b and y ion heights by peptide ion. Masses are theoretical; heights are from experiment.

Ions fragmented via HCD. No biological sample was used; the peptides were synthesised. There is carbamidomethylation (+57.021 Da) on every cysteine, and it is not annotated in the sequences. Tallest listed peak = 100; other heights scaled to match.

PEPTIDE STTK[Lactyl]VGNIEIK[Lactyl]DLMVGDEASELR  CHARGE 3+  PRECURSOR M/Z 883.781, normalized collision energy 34
```
peak 175.119 / 18 (y1)
peak 189.087 / 3 (b2)
peak 288.203 / 14 (y2)
peak 417.246 / 3 (y3)
peak 490.251 / 9 (b4)
peak 504.278 / 9 (y4)
peak 575.315 / 10 (y5)
peak 589.319 / 14 (b5)
peak 704.357 / 27 (y6)
peak 760.384 / 4 (b7)
peak 819.384 / 16 (y7)
peak 824.417 / 2 (y14^2+)
peak 873.468 / 13 (b8)
peak 876.406 / 100 (y8)
peak 975.474 / 54 (y9)
peak 1002.501 / 9 (y17^2+)
peak 1002.510 / 9 (b9)
peak 1106.515 / 34 (y10)
peak 1115.594 / 10 (b10)
peak 1219.599 / 9 (y11)
peak 1334.626 / 17 (y12)
peak 1430.737 / 6 (b12)
peak 1534.742 / 5 (y13)
```

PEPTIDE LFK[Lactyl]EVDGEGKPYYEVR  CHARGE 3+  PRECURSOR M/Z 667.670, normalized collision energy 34
```
peak 175.119 / 12 (y1)
peak 261.160 / 5 (b2)
peak 274.187 / 19 (y2)
peak 403.230 / 4 (y3)
peak 413.708 / 8 (y6^2+)
peak 461.276 / 10 (b3)
peak 477.756 / 1 (y7^2+)
peak 506.267 / 2 (y8^2+)
peak 566.293 / 8 (y4)
peak 570.788 / 1 (y9^2+)
peak 590.318 / 3 (b4)
peak 599.299 / 7 (y10^2+)
peak 656.812 / 8 (y11^2+)
peak 706.346 / 11 (y12^2+)
peak 729.357 / 8 (y5)
peak 770.868 / 13 (y13^2+)
peak 826.409 / 100 (y6)
peak 870.926 / 14 (y14^2+)
peak 944.460 / 5 (y15^2+)
peak 954.504 / 5 (y7)
peak 1011.526 / 17 (y8)
peak 1140.568 / 4 (y9)
peak 1197.590 / 13 (y10)
peak 1312.617 / 12 (y11)
peak 1411.685 / 7 (y12)
peak 1540.728 / 3 (y13)
```

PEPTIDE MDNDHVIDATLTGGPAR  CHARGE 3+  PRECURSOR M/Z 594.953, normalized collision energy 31
```
peak 172.108 / 5 (y3^2+)
peak 175.119 / 52 (y1)
peak 246.156 / 6 (y2)
peak 247.075 / 5 (b2)
peak 279.653 / 10 (y6^2+)
peak 307.105 / 1 (b5^2+)
peak 343.209 / 11 (y3)
peak 356.640 / 2 (b6^2+)
peak 400.230 / 19 (y4)
peak 457.252 / 100 (y5)
peak 470.695 / 9 (b8^2+)
peak 476.145 / 2 (b4)
peak 556.737 / 1 (b10^2+)
peak 558.299 / 89 (y6)
peak 585.828 / 3 (y12^2+)
peak 613.203 / 11 (b5)
peak 663.803 / 2 (b12^2+)
peak 671.383 / 25 (y7)
peak 712.272 / 20 (b6)
peak 772.431 / 4 (y8)
peak 825.356 / 13 (b7)
peak 843.468 / 3 (y9)
peak 940.383 / 22 (b8)
peak 958.495 / 10 (y10)
peak 1011.420 / 19 (b9)
peak 1112.468 / 11 (b10)
peak 1225.552 / 4 (b11)
```

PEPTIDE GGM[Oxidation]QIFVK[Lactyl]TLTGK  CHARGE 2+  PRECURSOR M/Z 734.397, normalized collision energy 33
```
peak 115.050 / 1 (b2)
peak 147.113 / 20 (y1)
peak 204.134 / 25 (y2)
peak 262.086 / 35 (b3)
peak 305.182 / 33 (y3)
peak 390.144 / 27 (b4)
peak 418.266 / 18 (y4)
peak 503.228 / 10 (b5)
peak 519.314 / 34 (y5)
peak 650.297 / 3 (b6)
peak 719.430 / 42 (y6)
peak 818.498 / 31 (y7)
peak 965.567 / 100 (y8)
peak 1078.651 / 25 (y9)
peak 1206.709 / 11 (y10)
```

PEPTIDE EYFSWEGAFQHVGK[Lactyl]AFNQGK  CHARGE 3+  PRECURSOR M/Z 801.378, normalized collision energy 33
```
peak 147.113 / 17 (y1)
peak 204.134 / 37 (y2)
peak 293.113 / 80 (b2)
peak 297.156 / 3 (y5^2+)
peak 332.193 / 23 (y3)
peak 440.182 / 12 (b3)
peak 446.236 / 33 (y4)
peak 510.777 / 2 (y9^2+)
peak 527.214 / 4 (b4)
peak 579.307 / 19 (y10^2+)
peak 593.304 / 26 (y5)
peak 664.341 / 40 (y6)
peak 716.870 / 15 (y12^2+)
peak 752.389 / 10 (y13^2+)
peak 780.900 / 54 (y14^2+)
peak 845.421 / 41 (y15^2+)
peak 864.457 / 13 (y7)
peak 921.479 / 100 (y8)
peak 938.460 / 32 (y16^2+)
peak 981.977 / 34 (y17^2+)
peak 1020.547 / 47 (y9)
peak 1055.511 / 13 (y18^2+)
peak 1157.606 / 53 (y10)
peak 1285.665 / 9 (y11)
peak 1432.733 / 11 (y12)
peak 1560.792 / 8 (y14)
```

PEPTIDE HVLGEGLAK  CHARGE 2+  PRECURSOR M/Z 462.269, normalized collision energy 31
```
peak 147.113 / 45 (y1)
peak 218.150 / 42 (y2)
peak 237.135 / 91 (b2)
peak 268.645 / 1 (b5^2+)
peak 297.156 / 2 (b6^2+)
peak 331.234 / 4 (y3)
peak 350.219 / 8 (b3)
peak 388.255 / 19 (y4)
peak 407.240 / 5 (b4)
peak 517.298 / 2 (y5)
peak 536.283 / 5 (b5)
peak 574.320 / 24 (y6)
peak 593.304 / 24 (b6)
peak 687.404 / 100 (y7)
peak 706.388 / 15 (b7)
peak 777.425 / 12 (b8)
peak 786.472 / 31 (y8)
```

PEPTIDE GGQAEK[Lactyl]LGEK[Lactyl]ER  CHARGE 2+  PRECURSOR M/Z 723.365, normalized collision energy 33
```
peak 115.050 / 7 (b2)
peak 175.119 / 28 (y1)
peak 243.109 / 33 (b3)
peak 304.162 / 8 (y2)
peak 314.146 / 12 (b4)
peak 443.188 / 9 (b5)
peak 504.278 / 32 (y3)
peak 633.320 / 28 (y4)
peak 690.342 / 100 (y5)
peak 803.426 / 93 (y6)
peak 1003.542 / 56 (y7)
peak 1132.584 / 54 (y8)
peak 1203.622 / 34 (y9)
```

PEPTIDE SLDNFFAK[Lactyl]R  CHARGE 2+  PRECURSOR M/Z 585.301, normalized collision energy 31
```
peak 175.119 / 37 (y1)
peak 201.123 / 69 (b2)
peak 297.174 / 1 (y4^2+)
peak 316.150 / 12 (b3)
peak 370.708 / 2 (y5^2+)
peak 375.235 / 13 (y2)
peak 427.730 / 1 (y6^2+)
peak 430.193 / 6 (b4)
peak 446.272 / 52 (y3)
peak 485.243 / 2 (y7^2+)
peak 498.245 / 1 (b8^2+)
peak 577.262 / 9 (b5)
peak 593.341 / 100 (y4)
peak 740.409 / 36 (y5)
peak 795.367 / 2 (b7)
peak 854.452 / 36 (y6)
peak 969.479 / 94 (y7)
peak 995.483 / 1 (b8)
peak 1082.563 / 1 (y8)
```

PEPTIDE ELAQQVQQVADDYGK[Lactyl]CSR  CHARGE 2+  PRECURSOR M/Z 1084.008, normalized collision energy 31
```
peak 175.119 / 48 (y1)
peak 243.134 / 71 (b2)
peak 262.151 / 50 (y2)
peak 314.171 / 38 (b3)
peak 442.230 / 74 (b4)
peak 570.288 / 100 (b5)
peak 621.775 / 2 (y10^2+)
peak 669.357 / 84 (b6)
peak 679.319 / 48 (y5)
peak 685.804 / 2 (y11^2+)
peak 797.415 / 36 (b7)
peak 873.421 / 6 (b15^2+)
peak 925.474 / 33 (b8)
peak 1024.542 / 26 (b9)
peak 1095.579 / 8 (b10)
peak 1143.474 / 1 (y9)
peak 1210.606 / 6 (b11)
peak 1325.633 / 6 (b12)
peak 1745.834 / 2 (b15)
peak 1924.882 / 2 (y16)
```

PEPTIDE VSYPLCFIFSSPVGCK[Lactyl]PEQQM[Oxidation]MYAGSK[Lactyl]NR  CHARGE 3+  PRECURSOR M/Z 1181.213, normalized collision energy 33
```
peak 175.119 / 21 (y1)
peak 187.108 / 4 (b2)
peak 289.162 / 25 (y2)
peak 447.224 / 3 (b4)
peak 489.278 / 21 (y3)
peak 576.310 / 22 (y4)
peak 633.331 / 100 (y5)
peak 701.316 / 10 (y11^2+)
peak 704.369 / 94 (y6)
peak 814.364 / 35 (y13^2+)
peak 867.432 / 74 (y7)
peak 914.422 / 14 (y14^2+)
peak 998.472 / 54 (y8)
peak 1145.508 / 29 (y9)
peak 1273.566 / 21 (y10)
peak 1401.625 / 15 (y11)
peak 1530.667 / 10 (y12)
peak 1627.720 / 57 (y13)
```

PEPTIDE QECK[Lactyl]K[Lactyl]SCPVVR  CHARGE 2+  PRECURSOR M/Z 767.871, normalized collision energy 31
```
peak 175.119 / 100 (y1)
peak 258.108 / 36 (b2)
peak 274.187 / 36 (y2)
peak 373.256 / 11 (y3)
peak 409.689 / 8 (b5^2+)
peak 470.309 / 64 (y4)
peak 630.339 / 9 (y5)
peak 631.281 / 2 (b9^2+)
peak 639.321 / 1 (y9^2+)
peak 717.371 / 16 (y6)
peak 905.403 / 1 (b6)
peak 1162.487 / 1 (b8)
peak 1360.624 / 1 (b10)
```